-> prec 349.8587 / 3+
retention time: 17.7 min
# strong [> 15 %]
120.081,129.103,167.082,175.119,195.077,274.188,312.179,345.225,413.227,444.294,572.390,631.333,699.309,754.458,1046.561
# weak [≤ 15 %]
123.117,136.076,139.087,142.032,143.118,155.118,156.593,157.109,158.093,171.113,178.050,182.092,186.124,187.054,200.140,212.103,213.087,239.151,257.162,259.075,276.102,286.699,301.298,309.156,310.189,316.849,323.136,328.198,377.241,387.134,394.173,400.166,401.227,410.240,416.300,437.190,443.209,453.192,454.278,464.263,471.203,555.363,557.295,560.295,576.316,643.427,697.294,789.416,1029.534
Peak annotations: y1 +R at 175.119; y2 +V at 274.188; y3 +A at 345.225; y4 +V at 444.294; y5 +K at 572.390; y5^2 at 286.699; y6 +A at 643.427; y1-H2O at 157.109; y1-NH3 at 158.093; y2-NH3 at 257.162; y3-NH3 at 328.198; y5-NH3 at 555.363; y7-NH3 at 754.458; b2-CH4SO at 213.087; b2-H2O at 259.075; b3-H2O at 387.134
Rank 1: EM[+15.9949]QAKVAVR
Est. probability: 0.99
Close rivals: none
Mods: oxidation on M2
Chemical formula: C43H78N14O14S
Calculated mass: 1046.5543 Da
Precursor error: +0.0 ppm
Backbone bonds with an ion: 6 of 8
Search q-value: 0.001
Protein: Leupaxin (LPXN, O60711)
Location: 102-110
Taxon: Homo sapiens
Order not shown by the fragments: E1-Q3

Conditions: Sample: Homo sapiens. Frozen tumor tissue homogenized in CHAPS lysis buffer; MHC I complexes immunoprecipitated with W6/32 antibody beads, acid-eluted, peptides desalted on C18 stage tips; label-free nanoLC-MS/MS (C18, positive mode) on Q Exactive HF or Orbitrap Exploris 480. There was no protease digestion in this experiment.